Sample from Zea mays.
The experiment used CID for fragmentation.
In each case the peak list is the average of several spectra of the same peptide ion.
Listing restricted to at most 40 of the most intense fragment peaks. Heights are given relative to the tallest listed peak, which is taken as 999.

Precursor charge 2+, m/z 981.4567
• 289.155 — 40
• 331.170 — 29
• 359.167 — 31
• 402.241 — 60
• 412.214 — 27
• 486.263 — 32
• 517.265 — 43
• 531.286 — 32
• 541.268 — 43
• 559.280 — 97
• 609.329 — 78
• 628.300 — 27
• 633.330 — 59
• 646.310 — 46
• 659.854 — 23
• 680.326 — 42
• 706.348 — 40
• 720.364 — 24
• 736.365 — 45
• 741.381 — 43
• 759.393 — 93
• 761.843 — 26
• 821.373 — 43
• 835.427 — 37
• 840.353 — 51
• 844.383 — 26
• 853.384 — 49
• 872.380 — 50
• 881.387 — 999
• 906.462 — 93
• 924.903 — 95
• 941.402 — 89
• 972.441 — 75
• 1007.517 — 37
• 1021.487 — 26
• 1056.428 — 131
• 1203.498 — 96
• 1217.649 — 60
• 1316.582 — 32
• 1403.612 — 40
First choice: LSPGGFSLFDTC(cam)YDLGGR
ID confidence: 99%
Mods: carbamidomethylation on C12 | Theoretical neutral mass: 1960.8989 Da | Intensity explained: 80% | Bond coverage: 13 of 17 | Residues the ladder does not order: P3-G5, G16-R18
Peak assignments: 289.16 is y3, 359.17 is PGGF internal, 402.24 is y4, 412.21 is b5, 517.27 is y5, 531.29 is a6, 541.27 is b6-H2O, 559.28 is b6, 628.30 is b7-H2O, 646.31 is b7, 680.33 is y6, 741.38 is b8-H2O, 759.39 is b8, 840.35 is y7, 872.38 is y16-H2O++, 881.39 is y16++, 906.46 is b9, 924.90 is y17++, 941.40 is y8, 972.44 is p-H2O++, 1021.49 is b10, 1056.43 is y9, 1203.50 is y10, 1316.58 is y11, 1403.61 is y12